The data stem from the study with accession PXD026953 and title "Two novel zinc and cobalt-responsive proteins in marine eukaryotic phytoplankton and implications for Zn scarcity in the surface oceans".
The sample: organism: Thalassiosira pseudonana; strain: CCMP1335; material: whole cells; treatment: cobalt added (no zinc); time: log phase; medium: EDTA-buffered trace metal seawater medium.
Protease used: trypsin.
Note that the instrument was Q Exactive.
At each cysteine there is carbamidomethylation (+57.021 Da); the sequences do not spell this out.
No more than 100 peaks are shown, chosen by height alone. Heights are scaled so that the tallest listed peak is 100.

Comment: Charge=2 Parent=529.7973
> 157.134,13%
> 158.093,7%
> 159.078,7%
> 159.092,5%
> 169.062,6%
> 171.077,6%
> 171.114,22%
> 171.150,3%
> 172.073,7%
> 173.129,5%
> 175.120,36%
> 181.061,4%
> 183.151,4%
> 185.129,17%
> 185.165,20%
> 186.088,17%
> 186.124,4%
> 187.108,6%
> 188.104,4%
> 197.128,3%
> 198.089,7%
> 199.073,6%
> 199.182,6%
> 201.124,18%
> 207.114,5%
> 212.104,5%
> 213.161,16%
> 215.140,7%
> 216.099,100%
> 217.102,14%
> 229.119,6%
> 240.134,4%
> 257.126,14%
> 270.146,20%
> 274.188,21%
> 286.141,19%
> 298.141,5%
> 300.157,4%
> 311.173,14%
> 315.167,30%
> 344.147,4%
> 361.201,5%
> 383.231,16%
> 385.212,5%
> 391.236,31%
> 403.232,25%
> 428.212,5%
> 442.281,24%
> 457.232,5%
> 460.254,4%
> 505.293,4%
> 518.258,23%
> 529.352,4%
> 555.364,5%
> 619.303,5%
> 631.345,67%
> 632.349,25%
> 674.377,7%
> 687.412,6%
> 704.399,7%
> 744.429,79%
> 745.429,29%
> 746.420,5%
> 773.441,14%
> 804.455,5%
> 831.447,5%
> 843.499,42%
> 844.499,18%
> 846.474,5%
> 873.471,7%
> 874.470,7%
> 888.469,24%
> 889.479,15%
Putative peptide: TNVLLDEVR
Confidence: 0.99
Close rivals: -
Error: +3.1 ppm | Share of listed intensity explained: 58% | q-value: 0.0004 | Source protein: Aconitate hydratase B (acnB, B8C3V9)
Peak labels: 158.093 -> y1-NH3, 175.120 -> y1, 185.165 -> int. VL-CO, 188.104 -> a2, 198.089 -> b2-H2O, 199.073 -> b2-NH3, 201.124 -> int. LD-CO, 213.161 -> int. VL, 216.099 -> b2, 217.102 -> b2+i, 229.119 -> int. LD, 274.188 -> y2, 298.141 -> b3-NH3, 315.167 -> b3, 344.147 -> int. DEV, 403.232 -> y3, 457.232 -> int. LDEV, 518.258 -> y4, 631.345 -> y5, 632.349 -> y5+i, 744.429 -> y6, 745.429 -> y6+i, 843.499 -> y7, 844.499 -> y7+i